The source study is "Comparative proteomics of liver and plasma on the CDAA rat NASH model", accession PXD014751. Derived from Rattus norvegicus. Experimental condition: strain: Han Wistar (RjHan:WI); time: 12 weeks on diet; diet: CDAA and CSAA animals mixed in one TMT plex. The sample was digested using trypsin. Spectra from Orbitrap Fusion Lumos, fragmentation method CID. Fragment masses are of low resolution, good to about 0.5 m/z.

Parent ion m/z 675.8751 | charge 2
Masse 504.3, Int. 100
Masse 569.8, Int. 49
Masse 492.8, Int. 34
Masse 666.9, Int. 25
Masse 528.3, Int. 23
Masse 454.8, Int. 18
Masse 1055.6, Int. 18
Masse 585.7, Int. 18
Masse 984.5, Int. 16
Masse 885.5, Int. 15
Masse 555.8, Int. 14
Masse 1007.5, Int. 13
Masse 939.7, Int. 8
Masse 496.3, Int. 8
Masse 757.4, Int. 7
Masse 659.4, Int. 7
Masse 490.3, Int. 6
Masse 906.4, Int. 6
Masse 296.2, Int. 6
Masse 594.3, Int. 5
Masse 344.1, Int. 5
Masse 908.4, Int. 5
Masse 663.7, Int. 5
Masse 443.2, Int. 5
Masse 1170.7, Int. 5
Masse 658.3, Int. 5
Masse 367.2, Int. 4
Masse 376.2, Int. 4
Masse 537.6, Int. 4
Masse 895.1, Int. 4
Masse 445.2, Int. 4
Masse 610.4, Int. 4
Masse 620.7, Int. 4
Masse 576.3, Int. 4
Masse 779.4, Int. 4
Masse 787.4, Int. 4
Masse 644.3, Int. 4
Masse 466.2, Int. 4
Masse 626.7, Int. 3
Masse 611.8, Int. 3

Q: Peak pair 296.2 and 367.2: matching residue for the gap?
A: That is a gap of 71.0, so it matches alanine (A) (residue mass 71.0).

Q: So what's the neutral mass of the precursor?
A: That works out to 1349.736 Da: (m/z − 1.00728) × 2.

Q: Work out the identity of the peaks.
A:
  296.2 y2
  367.2 y3
  466.2 y4
  594.3 y5
  644.3 b4
  757.4 b5
  885.5 b6
  984.5 b7
  1055.6 b8
  666.9 precursor-H2O++

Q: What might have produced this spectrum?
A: (tmt)-TAELLQVANY - 0.99

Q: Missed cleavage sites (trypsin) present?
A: No.